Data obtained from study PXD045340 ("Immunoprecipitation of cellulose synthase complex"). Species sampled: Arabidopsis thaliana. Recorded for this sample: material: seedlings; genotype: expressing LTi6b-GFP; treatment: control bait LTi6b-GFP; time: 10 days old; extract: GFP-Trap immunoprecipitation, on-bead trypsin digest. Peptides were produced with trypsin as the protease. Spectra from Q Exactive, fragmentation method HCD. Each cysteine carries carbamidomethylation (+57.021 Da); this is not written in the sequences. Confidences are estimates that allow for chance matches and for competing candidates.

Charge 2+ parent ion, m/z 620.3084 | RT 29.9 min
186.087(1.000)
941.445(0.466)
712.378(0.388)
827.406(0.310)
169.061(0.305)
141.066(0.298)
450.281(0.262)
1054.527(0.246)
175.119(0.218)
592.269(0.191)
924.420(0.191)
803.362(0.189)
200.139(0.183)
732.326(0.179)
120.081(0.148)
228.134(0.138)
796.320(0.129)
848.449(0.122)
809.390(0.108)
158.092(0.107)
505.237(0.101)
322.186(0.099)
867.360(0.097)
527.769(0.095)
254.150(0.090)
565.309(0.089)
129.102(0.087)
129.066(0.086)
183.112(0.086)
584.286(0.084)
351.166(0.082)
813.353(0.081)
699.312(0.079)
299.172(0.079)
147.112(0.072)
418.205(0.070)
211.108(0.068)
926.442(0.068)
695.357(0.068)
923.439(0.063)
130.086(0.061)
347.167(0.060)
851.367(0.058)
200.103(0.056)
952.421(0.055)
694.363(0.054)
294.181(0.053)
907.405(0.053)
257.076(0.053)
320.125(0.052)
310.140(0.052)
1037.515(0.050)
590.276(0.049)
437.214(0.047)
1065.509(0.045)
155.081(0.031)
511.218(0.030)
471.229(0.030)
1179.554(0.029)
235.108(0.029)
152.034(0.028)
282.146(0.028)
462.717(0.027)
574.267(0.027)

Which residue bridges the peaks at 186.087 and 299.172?
The spacing comes out at 113.085. That corresponds to leucine or isoleucine (L/I), residue mass 113.084.

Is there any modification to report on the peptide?
None.

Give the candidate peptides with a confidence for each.
ANLNDFDRFK, probability 99%

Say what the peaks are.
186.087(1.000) b_2
941.445(0.466) y_7
712.378(0.388) y_5
827.406(0.310) y_6
169.061(0.305) b_2-NH3
141.066(0.298) n/a
450.281(0.262) y_3
1054.527(0.246) y_8
175.119(0.218) n/a
592.269(0.191) n/a
924.420(0.191) y_7-NH3
803.362(0.189) n/a
200.139(0.183) NL-CO internal
732.326(0.179) n/a
120.081(0.148) immonium F
228.134(0.138) NL internal
796.320(0.129) n/a
848.449(0.122) n/a
809.390(0.108) y_6-H2O
158.092(0.107) a_2
505.237(0.101) n/a
322.186(0.099) n/a
867.360(0.097) n/a
527.769(0.095) y_8(2+)
254.150(0.090) n/a
565.309(0.089) y_4
129.102(0.087) y_1-H2O
129.066(0.086) n/a
183.112(0.086) n/a
584.286(0.084) n/a
351.166(0.082) n/a
813.353(0.081) n/a
699.312(0.079) n/a
299.172(0.079) b_3
147.112(0.072) y_1
418.205(0.070) n/a
211.108(0.068) n/a
926.442(0.068) n/a
695.357(0.068) y_5-NH3
923.439(0.063) y_7-H2O
130.086(0.061) y_1-NH3
347.167(0.060) n/a
851.367(0.058) n/a
200.103(0.056) n/a
952.421(0.055) n/a
694.363(0.054) y_5-H2O
294.181(0.053) y_2
907.405(0.053) n/a
257.076(0.053) n/a
320.125(0.052) n/a
310.140(0.052) n/a
1037.515(0.050) y_8-NH3
590.276(0.049) n/a
437.214(0.047) n/a
1065.509(0.045) n/a
155.081(0.031) n/a
511.218(0.030) b_5-NH3
471.229(0.030) y_7(2+)
1179.554(0.029) n/a
235.108(0.029) n/a
152.034(0.028) n/a
282.146(0.028) b_3-NH3
462.717(0.027) y_7-NH3(2+)
574.267(0.027) n/a

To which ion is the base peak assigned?
mz=186.087; ion=b_2; description=the first 2 residues (AN), charge 1+

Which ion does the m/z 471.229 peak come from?
The signal at m/z 471.229 is annotated y_7(2+): the last 7 residues (NDFDRFK), charge 2+.

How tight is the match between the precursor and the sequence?
The m/z calculates to 620.3095, so the error is -1.7 ppm.